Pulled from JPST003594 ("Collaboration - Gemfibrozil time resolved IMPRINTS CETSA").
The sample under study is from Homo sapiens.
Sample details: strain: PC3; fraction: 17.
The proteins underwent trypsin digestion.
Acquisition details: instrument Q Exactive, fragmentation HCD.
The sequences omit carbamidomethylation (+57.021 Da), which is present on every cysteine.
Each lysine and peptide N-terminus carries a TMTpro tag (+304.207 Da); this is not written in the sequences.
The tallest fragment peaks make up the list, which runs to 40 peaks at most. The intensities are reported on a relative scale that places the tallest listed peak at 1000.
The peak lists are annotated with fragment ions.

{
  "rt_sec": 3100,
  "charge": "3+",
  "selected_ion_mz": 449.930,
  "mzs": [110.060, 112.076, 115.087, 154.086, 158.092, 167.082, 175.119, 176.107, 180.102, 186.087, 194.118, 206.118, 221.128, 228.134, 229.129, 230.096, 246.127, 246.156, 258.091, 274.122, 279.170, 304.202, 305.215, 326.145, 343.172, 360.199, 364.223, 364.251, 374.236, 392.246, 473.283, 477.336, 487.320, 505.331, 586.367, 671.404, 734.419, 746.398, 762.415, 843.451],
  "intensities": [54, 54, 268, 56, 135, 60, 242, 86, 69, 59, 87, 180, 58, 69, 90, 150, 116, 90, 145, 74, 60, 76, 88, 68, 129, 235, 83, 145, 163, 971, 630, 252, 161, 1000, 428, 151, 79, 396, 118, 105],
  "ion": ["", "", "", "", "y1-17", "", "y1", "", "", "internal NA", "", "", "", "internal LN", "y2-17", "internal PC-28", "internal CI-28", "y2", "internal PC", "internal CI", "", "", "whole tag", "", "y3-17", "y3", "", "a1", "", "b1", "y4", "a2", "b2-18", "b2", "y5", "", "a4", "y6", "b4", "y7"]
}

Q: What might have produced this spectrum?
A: SLPCILNAR
Confidence in the match: 99%

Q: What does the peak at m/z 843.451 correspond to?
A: You are looking at y7 at m/z 843.451, which corresponds to the last 7 residues (PCILNAR), charge 1+.

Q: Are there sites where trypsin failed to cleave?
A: None present.

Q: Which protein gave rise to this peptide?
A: L-lactate dehydrogenase B chain (LDHB, P07195), residues 291 to 299.

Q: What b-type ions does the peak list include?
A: b1, b2 and b4.